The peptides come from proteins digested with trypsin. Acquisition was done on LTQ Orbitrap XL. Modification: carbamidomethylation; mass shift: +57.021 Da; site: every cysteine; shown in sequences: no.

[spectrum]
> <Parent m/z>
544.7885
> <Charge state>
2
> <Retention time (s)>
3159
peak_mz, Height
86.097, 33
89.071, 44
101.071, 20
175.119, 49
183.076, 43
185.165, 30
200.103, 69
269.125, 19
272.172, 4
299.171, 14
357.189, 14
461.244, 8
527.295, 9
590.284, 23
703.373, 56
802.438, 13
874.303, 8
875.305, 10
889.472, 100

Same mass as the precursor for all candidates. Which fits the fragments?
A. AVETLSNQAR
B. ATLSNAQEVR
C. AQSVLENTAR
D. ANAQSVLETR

The answer is C, AQSVLENTAR. For the b and y ions, the match counts are 1 for A, 1 for B, 7 for C and 1 for D.

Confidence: confident
Peak annotations:
y8	889.472
b2	200.103
y6	703.373
y1	175.119
b2-NH3	183.076
immonium L/I	86.097
y5	590.284
immonium Q	101.071
b3-H2O	269.125
y7	802.438
y4	461.244